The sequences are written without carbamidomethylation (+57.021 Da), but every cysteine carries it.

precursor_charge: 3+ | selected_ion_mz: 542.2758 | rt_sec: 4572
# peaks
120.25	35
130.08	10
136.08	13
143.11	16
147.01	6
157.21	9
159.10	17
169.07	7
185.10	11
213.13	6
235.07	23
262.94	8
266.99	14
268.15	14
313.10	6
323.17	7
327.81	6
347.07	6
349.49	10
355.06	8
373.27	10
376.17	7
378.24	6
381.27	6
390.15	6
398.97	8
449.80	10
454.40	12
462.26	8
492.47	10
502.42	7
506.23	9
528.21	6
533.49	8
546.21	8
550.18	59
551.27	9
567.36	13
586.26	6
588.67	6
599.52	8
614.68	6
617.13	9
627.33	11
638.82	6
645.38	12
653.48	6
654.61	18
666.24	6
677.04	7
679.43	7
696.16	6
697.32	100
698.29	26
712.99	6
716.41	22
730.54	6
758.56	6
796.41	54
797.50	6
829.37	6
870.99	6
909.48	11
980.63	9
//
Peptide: YVDAPVAIVFCNTR [almost certain]
Modifications: only the fixed ones | Molecular formula: C73H113N19O21S | Intensity explained: 55% | Precursor neutral mass: 1623.806 Da | Residues the ladder does not order: Y1-D3, A4-P5, N12-R14
What each peak is:
y3 390.15
y4 550.18
y5 697.32
y6 796.41
y7 909.48
y8 980.63
b3 378.24
b5 546.21
b6 645.38
b7 716.41
b8 829.37
y1-H2O 157.21
y3-NH3 373.27
b5-H2O 528.21
b6-H2O 627.33
a2 235.07
Imm-F 120.25
Imm-Y 136.08
y4+i 551.27
y5+i 698.29
y6+i 797.50

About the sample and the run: Origin (species): Methylorubrum extorquens PA1. Sample conditions: strain: PA1; material: bacterial cells. Protein digestion was performed with trypsin. Fragmentation: HCD; instrument: Orbitrap Fusion. Expect fragment mass errors of up to 0.5 m/z.